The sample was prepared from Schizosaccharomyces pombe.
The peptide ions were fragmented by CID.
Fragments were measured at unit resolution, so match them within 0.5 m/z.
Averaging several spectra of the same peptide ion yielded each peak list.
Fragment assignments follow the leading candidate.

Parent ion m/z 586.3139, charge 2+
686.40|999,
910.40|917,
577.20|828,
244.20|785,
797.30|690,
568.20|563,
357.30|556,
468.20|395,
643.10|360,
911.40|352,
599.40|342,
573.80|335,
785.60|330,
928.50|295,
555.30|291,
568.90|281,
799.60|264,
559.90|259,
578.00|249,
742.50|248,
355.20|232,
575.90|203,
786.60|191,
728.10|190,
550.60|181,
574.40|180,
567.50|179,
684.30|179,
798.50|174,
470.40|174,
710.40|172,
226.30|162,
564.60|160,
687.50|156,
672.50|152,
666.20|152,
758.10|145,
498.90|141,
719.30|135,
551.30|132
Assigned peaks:
y2: 244.20
y3: 357.30
y4: 470.40
y5: 599.40
y6: 686.40
y7: 799.60
b3-18: 355.20
b4-18: 468.20
b5-18: 555.30
b6-18: 684.30
b8 or y8: 928.50
precursor-18^2: 577.20
y6 13C: 687.50
Top hit: ENELSEILPK
Confidence in the match: firm, 99%
Theoretical neutral mass: 1170.6132 Da; Share of listed intensity explained: 43%; Bonds covered: 6 of 9; Organism: Schizosaccharomyces pombe